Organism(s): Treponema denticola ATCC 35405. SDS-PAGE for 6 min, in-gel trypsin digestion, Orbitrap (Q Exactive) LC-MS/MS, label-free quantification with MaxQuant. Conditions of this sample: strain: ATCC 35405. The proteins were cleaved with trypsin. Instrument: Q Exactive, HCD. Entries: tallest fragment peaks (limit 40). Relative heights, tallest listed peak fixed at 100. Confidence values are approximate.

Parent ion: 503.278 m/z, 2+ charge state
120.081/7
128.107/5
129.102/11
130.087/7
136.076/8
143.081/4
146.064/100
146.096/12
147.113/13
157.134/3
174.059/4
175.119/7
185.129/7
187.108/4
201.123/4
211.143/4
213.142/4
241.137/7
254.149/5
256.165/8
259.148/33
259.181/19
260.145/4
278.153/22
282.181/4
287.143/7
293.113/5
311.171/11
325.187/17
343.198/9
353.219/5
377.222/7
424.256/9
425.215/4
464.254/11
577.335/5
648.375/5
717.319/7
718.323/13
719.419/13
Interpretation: [Acetyl]-MIAALSVMK
P(correct): 85%
Runners-up: none of these 15%
Modifications: acetylation on the N-terminus
Calculated mass: 1004.5399 Da
Share of listed intensity explained: 65%
Source protein: Glycine reductase complex protein GrdC (grdC, Q73R51)
Location: 393-401
Organism: Treponema denticola
Measured neutral mass: 1004.541 Da
Order taken from the database: none
Fragment matches: {"y1-H2O": 129.102, "y1-NH3": 130.087, "internal AA": 143.081, "a1": 146.064, "y1": 147.113, "internal IA-CO": 157.134, "b1": 174.059, "internal IA": 185.129, "internal SV": 187.108, "internal LS": 201.123, "internal IAA": 256.165, "a2": 259.148, "y2-H2O": 260.145, "y2": 278.153, "b2": 287.143, "internal AALS": 343.198, "y3": 377.222, "y4": 464.254, "y5": 577.335, "y6": 648.375, "y7": 719.419}